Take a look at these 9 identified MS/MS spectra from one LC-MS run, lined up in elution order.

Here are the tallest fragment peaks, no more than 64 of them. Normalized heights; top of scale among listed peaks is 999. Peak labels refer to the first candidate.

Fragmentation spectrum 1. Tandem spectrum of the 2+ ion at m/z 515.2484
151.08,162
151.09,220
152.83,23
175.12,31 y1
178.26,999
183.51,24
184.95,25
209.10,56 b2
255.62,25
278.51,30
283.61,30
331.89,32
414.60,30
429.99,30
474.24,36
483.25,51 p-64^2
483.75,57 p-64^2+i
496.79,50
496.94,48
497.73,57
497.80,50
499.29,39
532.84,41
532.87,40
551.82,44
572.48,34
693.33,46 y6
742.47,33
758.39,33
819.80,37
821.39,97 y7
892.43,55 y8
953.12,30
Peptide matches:
  HAQSIGM(ox)NR, fairly high, 90%
Backbone bonds with an ion: 4 of 8
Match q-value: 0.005
Precursor neutral mass: 1028.482 Da

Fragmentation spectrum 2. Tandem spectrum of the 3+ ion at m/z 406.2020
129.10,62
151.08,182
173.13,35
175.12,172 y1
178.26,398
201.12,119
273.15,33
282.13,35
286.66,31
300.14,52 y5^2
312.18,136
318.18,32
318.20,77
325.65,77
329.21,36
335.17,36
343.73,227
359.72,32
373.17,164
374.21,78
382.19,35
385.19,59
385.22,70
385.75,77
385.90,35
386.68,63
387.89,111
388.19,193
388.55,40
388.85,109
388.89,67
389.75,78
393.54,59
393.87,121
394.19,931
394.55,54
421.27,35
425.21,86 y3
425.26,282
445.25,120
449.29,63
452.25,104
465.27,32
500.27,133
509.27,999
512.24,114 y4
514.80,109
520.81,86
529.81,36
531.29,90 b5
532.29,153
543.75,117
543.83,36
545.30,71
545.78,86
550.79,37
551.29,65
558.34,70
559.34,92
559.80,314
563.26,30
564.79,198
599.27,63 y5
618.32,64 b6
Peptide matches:
  STRSVSSSSYR, fairly high, 90%
Backbone bonds with an ion: 5 of 10
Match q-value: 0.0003
Precursor neutral mass: 1215.584 Da

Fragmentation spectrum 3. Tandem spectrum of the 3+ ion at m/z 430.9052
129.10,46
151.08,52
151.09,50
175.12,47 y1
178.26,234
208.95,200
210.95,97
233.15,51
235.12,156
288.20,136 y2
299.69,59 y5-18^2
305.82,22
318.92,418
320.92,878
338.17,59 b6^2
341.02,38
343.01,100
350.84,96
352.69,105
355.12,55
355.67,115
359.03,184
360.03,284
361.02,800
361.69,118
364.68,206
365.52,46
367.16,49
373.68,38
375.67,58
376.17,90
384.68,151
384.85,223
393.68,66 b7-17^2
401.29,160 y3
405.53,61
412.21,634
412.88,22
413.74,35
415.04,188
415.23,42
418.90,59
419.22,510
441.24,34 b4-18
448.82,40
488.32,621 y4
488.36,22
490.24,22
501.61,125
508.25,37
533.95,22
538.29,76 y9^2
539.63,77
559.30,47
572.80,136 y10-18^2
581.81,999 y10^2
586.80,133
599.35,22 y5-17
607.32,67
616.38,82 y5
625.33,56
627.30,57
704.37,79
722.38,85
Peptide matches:
  KSKDESQSLLR, high, 99%
Backbone bonds with an ion: 7 of 10
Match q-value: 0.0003
Precursor neutral mass: 1289.694 Da

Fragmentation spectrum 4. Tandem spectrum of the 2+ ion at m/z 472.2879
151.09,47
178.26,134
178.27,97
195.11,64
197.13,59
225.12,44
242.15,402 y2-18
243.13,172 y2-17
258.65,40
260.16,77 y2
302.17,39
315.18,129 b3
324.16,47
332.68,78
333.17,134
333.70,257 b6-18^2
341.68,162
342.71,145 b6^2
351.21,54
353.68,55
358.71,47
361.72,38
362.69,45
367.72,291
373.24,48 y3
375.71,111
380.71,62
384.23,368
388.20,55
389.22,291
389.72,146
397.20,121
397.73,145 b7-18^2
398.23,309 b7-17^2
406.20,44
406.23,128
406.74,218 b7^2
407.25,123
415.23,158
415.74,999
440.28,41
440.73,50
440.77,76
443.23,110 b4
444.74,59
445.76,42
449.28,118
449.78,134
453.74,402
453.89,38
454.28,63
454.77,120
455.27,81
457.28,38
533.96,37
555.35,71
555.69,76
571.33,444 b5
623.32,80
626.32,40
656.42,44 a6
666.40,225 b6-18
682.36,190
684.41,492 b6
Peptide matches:
  SARQKLQL, high, 99%
Backbone bonds with an ion: 5 of 7
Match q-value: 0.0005
Precursor neutral mass: 942.561 Da

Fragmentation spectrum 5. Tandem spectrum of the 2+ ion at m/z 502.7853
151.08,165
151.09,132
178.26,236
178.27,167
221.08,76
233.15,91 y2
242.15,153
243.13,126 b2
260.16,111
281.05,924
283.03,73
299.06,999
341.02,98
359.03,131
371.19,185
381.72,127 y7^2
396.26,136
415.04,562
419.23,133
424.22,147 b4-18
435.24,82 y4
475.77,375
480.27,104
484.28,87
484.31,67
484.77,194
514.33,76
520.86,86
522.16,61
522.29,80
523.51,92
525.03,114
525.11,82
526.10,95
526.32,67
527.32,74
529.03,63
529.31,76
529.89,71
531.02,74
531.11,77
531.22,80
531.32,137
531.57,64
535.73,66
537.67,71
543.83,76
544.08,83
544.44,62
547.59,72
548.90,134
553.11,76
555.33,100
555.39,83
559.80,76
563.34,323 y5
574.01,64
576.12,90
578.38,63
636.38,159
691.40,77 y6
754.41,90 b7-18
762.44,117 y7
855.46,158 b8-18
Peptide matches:
  ELAQKTTTL, fairly high, 90%
Backbone bonds with an ion: 5 of 8
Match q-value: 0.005
Precursor neutral mass: 1003.556 Da

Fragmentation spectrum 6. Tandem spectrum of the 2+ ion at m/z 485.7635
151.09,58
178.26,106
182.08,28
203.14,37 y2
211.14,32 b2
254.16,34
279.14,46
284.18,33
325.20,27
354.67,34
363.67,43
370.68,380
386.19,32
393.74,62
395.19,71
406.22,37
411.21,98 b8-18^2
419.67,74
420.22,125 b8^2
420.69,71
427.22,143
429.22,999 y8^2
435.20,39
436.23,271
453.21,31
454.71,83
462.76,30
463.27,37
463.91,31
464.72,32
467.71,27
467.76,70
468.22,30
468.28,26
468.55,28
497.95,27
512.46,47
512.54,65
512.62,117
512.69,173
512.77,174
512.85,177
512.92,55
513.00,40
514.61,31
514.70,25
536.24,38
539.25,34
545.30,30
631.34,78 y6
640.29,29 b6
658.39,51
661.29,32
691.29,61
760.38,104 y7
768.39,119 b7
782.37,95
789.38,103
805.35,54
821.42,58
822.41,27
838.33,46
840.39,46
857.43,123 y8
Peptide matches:
  IPEGNEKAL, high, 99%
Backbone bonds with an ion: 6 of 8
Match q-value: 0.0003
Precursor neutral mass: 969.512 Da

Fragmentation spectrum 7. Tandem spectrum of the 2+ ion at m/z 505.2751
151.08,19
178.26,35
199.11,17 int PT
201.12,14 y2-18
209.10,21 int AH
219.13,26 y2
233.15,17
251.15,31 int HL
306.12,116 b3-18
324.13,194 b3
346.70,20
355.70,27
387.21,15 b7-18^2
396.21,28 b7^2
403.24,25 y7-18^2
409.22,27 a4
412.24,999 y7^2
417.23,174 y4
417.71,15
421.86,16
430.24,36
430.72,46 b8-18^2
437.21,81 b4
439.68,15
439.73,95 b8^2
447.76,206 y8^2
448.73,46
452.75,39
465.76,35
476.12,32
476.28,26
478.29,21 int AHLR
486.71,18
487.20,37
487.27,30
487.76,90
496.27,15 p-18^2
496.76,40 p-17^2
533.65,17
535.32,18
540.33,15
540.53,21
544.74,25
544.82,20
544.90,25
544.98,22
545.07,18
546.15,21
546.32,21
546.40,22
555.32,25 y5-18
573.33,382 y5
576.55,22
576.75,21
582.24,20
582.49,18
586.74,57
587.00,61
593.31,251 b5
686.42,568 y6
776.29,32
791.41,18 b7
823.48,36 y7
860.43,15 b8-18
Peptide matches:
  DAHLRPTSL, high, 99%
Backbone bonds with an ion: 7 of 8
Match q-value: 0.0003
Precursor neutral mass: 1008.536 Da

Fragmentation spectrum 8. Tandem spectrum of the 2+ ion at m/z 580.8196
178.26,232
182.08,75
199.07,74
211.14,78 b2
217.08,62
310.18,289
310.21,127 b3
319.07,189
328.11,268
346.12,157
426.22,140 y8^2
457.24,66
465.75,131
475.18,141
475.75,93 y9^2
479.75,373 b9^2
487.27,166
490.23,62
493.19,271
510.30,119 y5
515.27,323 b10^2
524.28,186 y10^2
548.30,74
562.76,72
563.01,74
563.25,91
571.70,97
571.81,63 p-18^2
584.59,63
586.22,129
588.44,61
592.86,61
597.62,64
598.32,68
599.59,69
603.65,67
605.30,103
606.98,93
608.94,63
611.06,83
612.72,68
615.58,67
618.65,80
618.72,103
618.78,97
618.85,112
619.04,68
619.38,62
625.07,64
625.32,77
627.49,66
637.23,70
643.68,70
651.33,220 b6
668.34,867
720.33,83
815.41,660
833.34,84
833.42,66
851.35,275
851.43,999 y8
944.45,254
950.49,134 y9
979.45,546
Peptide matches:
  IPVPEDIGHAL, high, 99%
Backbone bonds with an ion: 6 of 10
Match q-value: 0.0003
Precursor neutral mass: 1159.625 Da
Probable co-eluting peptide: DTEFPNFKY (2+, m/z 580.77): 182.08 -> y1, 217.08 -> b2, 310.18 -> y2, 346.12 -> b3, 457.24 -> y3, 493.19 -> b4, 668.34 -> y5, 815.41 -> y6, 851.35 -> b7, 944.45 -> y7, 979.45 -> b8

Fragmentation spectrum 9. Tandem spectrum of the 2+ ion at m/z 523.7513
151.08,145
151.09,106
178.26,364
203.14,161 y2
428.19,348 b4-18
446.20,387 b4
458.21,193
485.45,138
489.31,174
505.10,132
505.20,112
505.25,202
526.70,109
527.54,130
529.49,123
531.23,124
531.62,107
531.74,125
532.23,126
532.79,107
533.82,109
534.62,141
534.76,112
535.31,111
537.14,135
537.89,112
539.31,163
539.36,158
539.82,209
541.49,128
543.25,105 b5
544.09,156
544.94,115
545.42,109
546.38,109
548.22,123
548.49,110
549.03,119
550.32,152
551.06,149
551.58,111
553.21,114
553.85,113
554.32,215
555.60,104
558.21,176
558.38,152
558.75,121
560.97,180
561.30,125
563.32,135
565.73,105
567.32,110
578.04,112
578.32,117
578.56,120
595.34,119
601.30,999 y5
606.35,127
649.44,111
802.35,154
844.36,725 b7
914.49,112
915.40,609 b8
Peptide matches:
  TASWPDWAL, fairly high, 95%
Backbone bonds with an ion: 4 of 8
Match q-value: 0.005
Precursor neutral mass: 1045.488 Da

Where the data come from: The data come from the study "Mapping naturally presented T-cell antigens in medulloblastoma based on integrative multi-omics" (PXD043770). Species sampled: Homo sapiens. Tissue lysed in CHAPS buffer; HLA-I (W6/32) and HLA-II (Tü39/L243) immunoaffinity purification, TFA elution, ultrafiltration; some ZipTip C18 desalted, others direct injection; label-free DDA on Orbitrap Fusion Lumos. Recorded for this sample: material: brain tumor tissue; clinical group: medulloblastoma; extract: HLA class I immunoprecipitation (W6/32). Proteolytic digestion was not part of the sample preparation. Fragmentation was carried out by CID, with Orbitrap Fusion Lumos as the instrument.